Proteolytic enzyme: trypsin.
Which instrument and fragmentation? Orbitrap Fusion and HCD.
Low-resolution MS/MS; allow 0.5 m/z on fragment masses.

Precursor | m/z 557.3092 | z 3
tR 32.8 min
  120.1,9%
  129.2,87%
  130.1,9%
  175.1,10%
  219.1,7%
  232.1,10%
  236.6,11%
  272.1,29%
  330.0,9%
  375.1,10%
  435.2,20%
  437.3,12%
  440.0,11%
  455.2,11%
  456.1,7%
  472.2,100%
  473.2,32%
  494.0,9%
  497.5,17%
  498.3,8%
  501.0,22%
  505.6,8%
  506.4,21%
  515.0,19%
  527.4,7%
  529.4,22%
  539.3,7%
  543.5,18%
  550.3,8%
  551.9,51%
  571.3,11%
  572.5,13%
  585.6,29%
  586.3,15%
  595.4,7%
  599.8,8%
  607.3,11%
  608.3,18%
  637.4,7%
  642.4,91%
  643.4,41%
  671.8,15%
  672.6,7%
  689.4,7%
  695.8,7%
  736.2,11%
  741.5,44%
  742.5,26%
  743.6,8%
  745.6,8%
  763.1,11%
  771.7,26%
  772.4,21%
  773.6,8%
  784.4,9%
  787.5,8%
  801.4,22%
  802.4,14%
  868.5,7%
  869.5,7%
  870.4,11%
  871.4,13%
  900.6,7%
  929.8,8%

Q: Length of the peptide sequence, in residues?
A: 15 residues long.

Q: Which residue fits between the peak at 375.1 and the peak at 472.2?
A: That is a gap of 97.1, so it matches proline (P) (residue mass 97.1).

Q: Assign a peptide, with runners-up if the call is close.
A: KAEEITEKVGIPAER (99%)

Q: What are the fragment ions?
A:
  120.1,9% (?)
  129.2,87% (?)
  130.1,9% (?)
  175.1,10% (y1)
  219.1,7% (?)
  232.1,10% (?)
  236.6,11% (y4 2+)
  272.1,29% (?)
  330.0,9% (?)
  375.1,10% (y3)
  435.2,20% (y8 2+)
  437.3,12% (?)
  440.0,11% (?)
  455.2,11% (y4-NH3)
  456.1,7% (?)
  472.2,100% (y4)
  473.2,32% (y4 isotope)
  494.0,9% (?)
  497.5,17% (?)
  498.3,8% (?)
  501.0,22% (?)
  505.6,8% (?)
  506.4,21% (?)
  515.0,19% (b9 2+ or y14 3+)
  527.4,7% (?)
  529.4,22% (?)
  539.3,7% (?)
  543.5,18% (b10 2+)
  550.3,8% (y10 2+)
  551.9,51% (?)
  571.3,11% (b5)
  572.5,13% (?)
  585.6,29% (?)
  586.3,15% (?)
  595.4,7% (?)
  599.8,8% (b11 2+)
  607.3,11% (y11 2+)
  608.3,18% (?)
  637.4,7% (?)
  642.4,91% (y6)
  643.4,41% (y6 isotope)
  671.8,15% (y12 2+)
  672.6,7% (b6)
  689.4,7% (?)
  695.8,7% (?)
  736.2,11% (y13 2+)
  741.5,44% (y7)
  742.5,26% (y7 isotope)
  743.6,8% (?)
  745.6,8% (?)
  763.1,11% (?)
  771.7,26% (y14 2+)
  772.4,21% (?)
  773.6,8% (?)
  784.4,9% (?)
  787.5,8% (?)
  801.4,22% (b7)
  802.4,14% (b7 isotope)
  868.5,7% (?)
  869.5,7% (y8)
  870.4,11% (?)
  871.4,13% (?)
  900.6,7% (?)
  929.8,8% (?)

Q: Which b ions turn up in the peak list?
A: b5, b6, b7, b10 and b11.

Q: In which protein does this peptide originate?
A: Small ribosomal subunit protein uS13 (rpsM, A9W4R8), residues 29 to 43.